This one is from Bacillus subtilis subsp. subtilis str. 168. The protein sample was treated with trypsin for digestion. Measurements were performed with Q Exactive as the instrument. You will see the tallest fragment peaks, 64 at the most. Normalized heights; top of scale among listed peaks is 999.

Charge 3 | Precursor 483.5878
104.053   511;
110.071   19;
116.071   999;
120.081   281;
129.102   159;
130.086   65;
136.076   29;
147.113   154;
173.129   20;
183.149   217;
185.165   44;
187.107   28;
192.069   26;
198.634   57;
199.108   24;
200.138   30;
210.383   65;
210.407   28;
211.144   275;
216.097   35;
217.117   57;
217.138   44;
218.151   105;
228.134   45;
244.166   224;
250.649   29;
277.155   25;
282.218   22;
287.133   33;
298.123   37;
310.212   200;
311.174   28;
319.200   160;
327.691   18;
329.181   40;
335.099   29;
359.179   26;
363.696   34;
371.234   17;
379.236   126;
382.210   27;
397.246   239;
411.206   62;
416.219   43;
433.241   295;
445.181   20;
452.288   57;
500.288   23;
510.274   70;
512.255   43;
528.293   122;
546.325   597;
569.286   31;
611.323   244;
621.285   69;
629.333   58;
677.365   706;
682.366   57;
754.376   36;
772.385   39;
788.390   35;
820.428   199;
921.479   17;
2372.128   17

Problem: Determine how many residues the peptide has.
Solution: 13 residues in total.

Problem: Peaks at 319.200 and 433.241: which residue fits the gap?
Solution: A residue mass of 114.043, that of asparagine (N), matches the observed gap of 114.041.

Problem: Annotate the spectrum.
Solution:
* 147.113 = y(1) +K
* 218.151 = y(2) +A
* 319.200 = y(3) +T
* 433.241 = y(4) +N
* 546.325 = y(5) +L
* 677.365 = y(6) +M
* 820.428 = y(7) +E[+14.0157]
* 921.479 = y(8) +T
* 211.144 = b(2) +PL
* 310.212 = b(3) +V
* 397.246 = b(4) +S
* 629.333 = b(6) +MT
* 772.385 = b(7) +E[+14.0157]
* 129.102 = y(1)-H2O
* 130.086 = y(1)-NH3
* 200.138 = y(2)-H2O
* 416.219 = y(4)-NH3
* 379.236 = b(4)-H2O
* 510.274 = b(5)-H2O
* 611.323 = b(6)-H2O
* 754.376 = b(7)-H2O
* 183.149 = a(2)
* 282.218 = a(3)
* 187.107 = int VS
* 216.097 = int NT
* 228.134 = int LN
* 287.133 = int NTA
* 311.174 = int LNT-H2O
* 329.181 = int LNT
* 104.053 = immonium M

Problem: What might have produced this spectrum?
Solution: PLVSMTE[+14.0157]MLNTAK
Confidence: 90%

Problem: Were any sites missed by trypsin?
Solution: None were missed.